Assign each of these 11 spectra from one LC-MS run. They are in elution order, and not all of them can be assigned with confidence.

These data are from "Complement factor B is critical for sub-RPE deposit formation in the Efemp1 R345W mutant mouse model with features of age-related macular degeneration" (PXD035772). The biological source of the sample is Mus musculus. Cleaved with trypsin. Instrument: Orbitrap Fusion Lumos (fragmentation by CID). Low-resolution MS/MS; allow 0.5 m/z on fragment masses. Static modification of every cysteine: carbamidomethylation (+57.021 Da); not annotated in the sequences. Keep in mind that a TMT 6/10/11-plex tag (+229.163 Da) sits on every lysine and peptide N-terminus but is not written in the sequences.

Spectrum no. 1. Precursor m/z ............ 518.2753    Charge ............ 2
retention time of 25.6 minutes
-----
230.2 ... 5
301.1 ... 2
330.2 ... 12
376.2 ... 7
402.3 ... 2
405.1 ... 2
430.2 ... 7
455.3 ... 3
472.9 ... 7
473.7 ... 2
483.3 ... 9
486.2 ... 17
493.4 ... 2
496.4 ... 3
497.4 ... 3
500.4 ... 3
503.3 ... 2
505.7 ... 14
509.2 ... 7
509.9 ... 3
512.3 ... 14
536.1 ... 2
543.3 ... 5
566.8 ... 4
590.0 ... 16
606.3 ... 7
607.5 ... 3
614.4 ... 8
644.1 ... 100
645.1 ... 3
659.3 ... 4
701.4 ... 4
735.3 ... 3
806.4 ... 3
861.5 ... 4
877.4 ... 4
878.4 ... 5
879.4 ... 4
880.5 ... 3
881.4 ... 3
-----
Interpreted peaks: y5+ = 606.3 | y6+ = 735.3 | b1+ = 301.1 | b2+ = 430.2 | b3+ = 543.3 | b4+ = 614.4 | b5+ = 701.4 | b6+ = 861.5 | y3-NH3+ = 405.1 | a2+ = 402.3
Candidates, best first:
- AELASCR: 90%
Matched intensity: 14%
Cleavages seen: 6 of 6
Protein match: VPS35 endosomal protein-sorting factor-like (Vps35l, Q8BWQ6)
Residues whose order the peaks leave open: none

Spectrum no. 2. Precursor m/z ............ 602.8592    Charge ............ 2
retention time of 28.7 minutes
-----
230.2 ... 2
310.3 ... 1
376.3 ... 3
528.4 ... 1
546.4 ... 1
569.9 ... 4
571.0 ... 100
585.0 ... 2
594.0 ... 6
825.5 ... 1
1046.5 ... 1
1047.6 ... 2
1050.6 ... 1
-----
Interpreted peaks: y1+ = 376.3 | y3+ = 546.4 | y3-H2O+ = 528.4 | parent-H2O++ = 594.0
Candidates, best first:
- GPQM(+15.99)AVK: 90%
Matched intensity: 9%
Cleavages seen: 2 of 6
Protein match: AHNAK nucleoprotein (Ahnak, E9Q616)
Residues whose order the peaks leave open: G1-M4, A5-V6

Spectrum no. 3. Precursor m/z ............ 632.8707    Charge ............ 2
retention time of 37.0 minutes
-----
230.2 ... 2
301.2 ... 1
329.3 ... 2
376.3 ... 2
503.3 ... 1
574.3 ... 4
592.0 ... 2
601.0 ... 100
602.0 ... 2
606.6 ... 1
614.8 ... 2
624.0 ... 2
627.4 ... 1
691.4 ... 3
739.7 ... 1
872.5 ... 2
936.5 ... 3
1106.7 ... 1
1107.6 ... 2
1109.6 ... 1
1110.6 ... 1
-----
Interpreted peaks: y1+ = 376.3 | y4+ = 691.4 | y7+ = 936.5 | b1+ = 329.3 | b3+ = 503.3 | b4+ = 574.3 | a1+ = 301.2 | parent-H2O++ = 624.0
Candidates, best first:
- VSSAPAM(+15.99)K: 90%
Matched intensity: 13%
Cleavages seen: 4 of 7
Protein match: Synaptopodin-2 (Synpo2, Q91YE8)
Residues whose order the peaks leave open: P5-M7

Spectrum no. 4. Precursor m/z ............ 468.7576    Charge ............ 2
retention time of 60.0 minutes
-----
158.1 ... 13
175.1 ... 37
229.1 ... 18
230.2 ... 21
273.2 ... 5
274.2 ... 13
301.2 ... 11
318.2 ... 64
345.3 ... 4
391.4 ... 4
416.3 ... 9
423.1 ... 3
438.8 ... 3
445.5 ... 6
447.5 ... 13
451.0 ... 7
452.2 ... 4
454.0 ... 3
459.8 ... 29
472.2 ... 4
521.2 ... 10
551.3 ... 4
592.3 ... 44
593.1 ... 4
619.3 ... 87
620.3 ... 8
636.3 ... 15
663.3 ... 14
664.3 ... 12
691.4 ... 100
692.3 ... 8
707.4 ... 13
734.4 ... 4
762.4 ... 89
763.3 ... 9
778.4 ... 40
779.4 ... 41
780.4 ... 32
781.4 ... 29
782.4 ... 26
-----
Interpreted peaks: nothing assigned
Candidates, best first: no confident match

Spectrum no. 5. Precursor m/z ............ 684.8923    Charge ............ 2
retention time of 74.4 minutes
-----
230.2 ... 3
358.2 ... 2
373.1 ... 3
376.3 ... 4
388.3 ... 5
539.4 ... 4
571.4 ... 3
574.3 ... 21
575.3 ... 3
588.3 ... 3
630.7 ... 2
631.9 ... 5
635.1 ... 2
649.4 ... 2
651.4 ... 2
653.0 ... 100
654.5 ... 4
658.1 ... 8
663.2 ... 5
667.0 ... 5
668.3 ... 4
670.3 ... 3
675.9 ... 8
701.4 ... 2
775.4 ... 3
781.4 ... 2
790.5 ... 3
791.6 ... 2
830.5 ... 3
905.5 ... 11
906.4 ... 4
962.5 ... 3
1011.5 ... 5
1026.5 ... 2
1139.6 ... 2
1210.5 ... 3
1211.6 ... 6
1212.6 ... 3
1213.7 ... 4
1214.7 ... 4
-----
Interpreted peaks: y1+ = 376.3 | y2+ = 539.4 | y3+ = 668.3 | y4+ = 781.4 | y6+ = 1011.5 | b3+ = 588.3 | b4+ = 701.4 | b5+ = 830.5 | parent-H2O++ = 675.9
Candidates, best first:
- QTELEYK: 90%
Matched intensity: 13%
Cleavages seen: 5 of 6
Protein match: Protein prune homolog 2 (Prune2, Q52KR3)
Residues whose order the peaks leave open: T2-E3

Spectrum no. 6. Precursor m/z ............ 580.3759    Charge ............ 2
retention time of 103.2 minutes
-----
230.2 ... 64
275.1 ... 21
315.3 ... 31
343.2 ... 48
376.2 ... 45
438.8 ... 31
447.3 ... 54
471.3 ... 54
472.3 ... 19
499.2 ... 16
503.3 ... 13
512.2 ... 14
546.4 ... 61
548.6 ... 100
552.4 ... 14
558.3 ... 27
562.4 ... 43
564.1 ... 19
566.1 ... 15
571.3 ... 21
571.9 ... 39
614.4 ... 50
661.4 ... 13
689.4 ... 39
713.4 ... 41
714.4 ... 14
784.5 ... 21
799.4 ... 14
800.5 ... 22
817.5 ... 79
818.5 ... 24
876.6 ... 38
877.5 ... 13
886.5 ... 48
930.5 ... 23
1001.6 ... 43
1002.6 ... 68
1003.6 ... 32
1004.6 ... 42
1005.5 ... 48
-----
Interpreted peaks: y1+ = 376.2 | y3+ = 546.4 | y4+ = 661.4 | y6+ = 817.5 | b1+ = 343.2 | b3+ = 499.2 | b4+ = 614.4 | b6+ = 784.5 | y6-H2O+ = 799.4 | y6-NH3+ = 800.5 | a1+ = 315.3 | a3+ = 471.3 | parent-H2O++ = 571.3 | y6+ iso1 = 818.5
Candidates, best first:
- LGVDIGK: 50%
- LPTATAK: 10%
More than one sequence is compatible with the scan.

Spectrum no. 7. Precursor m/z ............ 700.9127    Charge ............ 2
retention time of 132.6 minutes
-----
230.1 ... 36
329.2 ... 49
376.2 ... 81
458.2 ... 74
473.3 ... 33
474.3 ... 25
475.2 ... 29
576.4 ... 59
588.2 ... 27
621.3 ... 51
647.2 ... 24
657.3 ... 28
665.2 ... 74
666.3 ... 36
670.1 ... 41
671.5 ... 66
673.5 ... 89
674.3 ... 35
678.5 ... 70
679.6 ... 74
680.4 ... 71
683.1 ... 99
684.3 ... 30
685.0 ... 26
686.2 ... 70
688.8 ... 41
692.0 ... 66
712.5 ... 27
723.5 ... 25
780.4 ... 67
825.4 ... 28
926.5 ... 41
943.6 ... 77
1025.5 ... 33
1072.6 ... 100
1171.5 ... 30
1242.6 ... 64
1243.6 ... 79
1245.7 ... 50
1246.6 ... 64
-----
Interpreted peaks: y1+ = 376.2 | y2+ = 475.2 | y3+ = 576.4 | y4+ = 723.5 | y5+ = 780.4 | y6+ = 943.6 | y7+ = 1072.6 | b1+ = 329.2 | b2+ = 458.2 | b3+ = 621.3 | b4+ = 678.5 | b5+ = 825.4 | b6+ = 926.5 | b7+ = 1025.5 | parent-H2O++ = 692.0
Candidates, best first:
- VEYGFTVK: 99%
Matched intensity: 41%
Cleavages seen: 7 of 7
Residues whose order the peaks leave open: none

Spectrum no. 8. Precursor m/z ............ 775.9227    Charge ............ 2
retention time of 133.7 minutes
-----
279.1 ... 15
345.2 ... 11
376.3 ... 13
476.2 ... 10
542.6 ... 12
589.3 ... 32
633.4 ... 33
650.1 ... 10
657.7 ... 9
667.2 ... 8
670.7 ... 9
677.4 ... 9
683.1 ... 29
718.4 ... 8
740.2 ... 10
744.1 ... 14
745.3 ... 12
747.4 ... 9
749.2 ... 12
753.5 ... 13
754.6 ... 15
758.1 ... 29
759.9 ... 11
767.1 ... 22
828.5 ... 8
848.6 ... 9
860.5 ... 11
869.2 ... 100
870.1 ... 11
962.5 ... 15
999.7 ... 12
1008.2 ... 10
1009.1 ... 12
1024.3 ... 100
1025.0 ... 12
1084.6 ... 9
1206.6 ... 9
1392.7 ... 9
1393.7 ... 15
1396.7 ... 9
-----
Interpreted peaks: y1+ = 376.3 | y4+ = 747.4 | y5+ = 848.6 | y6+ = 962.5 | y8+ = 1206.6 | b1+ = 345.2 | b2+ = 476.2 | b3+ = 589.3 | parent-H2O++ = 767.1
Candidates, best first:
- DMINTANWK: 90%
Matched intensity: 18%
Cleavages seen: 6 of 8
Protein match: Desmocollin-3 (Dsc3, P55850)
Residues whose order the peaks leave open: A6-W8

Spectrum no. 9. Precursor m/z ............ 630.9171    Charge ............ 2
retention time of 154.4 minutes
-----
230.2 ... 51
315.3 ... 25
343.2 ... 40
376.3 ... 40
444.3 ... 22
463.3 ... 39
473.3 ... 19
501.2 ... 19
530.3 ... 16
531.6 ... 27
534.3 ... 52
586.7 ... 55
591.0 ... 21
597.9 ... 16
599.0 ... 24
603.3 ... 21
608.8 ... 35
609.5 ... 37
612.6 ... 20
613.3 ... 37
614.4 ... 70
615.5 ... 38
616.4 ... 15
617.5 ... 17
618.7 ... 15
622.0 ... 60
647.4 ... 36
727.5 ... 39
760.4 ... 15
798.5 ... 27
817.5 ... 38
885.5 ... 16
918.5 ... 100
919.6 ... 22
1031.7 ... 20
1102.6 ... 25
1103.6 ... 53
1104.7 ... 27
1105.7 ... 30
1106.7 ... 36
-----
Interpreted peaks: y1+ = 376.3 | y2+ = 463.3 | y3+ = 534.3 | y4+ = 647.4 | y5+ = 760.4 | y6+ = 817.5 | y7+ = 918.5 | b1+ = 343.2 | b2+ = 444.3 | b3+ = 501.2 | b4+ = 614.4 | b5+ = 727.5 | b6+ = 798.5 | b7+ = 885.5 | a3+ = 473.3 | a1+ or y4-H2O++ = 315.3 | parent-H2O++ = 622.0 | y7+ iso1 = 919.6
Candidates, best first:
- ITGLLASK: 99%
Matched intensity: 52%
Cleavages seen: 7 of 7
Protein match: PHD finger protein 20-like protein 1 (Phf20l1, Q8CCJ9)
Residues whose order the peaks leave open: none

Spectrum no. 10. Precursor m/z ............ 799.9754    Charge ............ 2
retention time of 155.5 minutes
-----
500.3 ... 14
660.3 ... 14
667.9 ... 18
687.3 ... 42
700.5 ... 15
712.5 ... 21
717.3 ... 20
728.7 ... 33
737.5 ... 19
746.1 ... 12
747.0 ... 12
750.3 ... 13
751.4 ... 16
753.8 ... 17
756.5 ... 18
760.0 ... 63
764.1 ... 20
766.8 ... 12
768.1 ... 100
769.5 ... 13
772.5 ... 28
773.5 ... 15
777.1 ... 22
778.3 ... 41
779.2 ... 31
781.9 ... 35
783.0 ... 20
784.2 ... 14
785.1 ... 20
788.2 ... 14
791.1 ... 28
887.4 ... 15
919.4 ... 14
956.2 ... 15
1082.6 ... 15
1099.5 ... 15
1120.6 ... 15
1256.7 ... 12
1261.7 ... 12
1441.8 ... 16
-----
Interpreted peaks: nothing assigned
Candidates, best first: unassigned

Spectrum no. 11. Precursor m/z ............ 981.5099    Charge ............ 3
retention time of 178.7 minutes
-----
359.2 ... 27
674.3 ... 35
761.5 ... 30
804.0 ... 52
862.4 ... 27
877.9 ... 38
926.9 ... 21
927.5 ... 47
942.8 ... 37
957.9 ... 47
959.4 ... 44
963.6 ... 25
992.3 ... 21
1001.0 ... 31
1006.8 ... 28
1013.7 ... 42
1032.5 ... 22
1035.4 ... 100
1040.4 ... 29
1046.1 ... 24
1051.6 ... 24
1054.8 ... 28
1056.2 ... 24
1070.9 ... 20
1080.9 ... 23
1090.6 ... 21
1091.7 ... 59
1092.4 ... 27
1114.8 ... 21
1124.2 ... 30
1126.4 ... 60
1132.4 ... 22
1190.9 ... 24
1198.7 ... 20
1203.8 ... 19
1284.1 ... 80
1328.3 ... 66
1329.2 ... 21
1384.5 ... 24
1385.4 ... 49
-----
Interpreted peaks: y3+ = 359.2 | y6+ = 674.3 | y7+ = 761.5 | y8+ = 862.4 | y10+ = 1090.6 | y19++ = 1092.4 | b7+ = 1035.4 | b8+ = 1132.4 | b12++ = 804.0 | b13++ = 877.9 | b14++ = 926.9 | b17++ = 1091.7 | b22++ = 1328.3
Candidates, best first:
- AIAFQDCPVDLFFVLDTSESVALR: 90%
Matched intensity: 38%
Cleavages seen: 11 of 23
Protein match: Collagen alpha-1(VI) chain (Col6a1, Q04857)
Residues whose order the peaks leave open: A1-Q5, D6-C7, V9-F12, L15-D16, E19-V21, L23-R24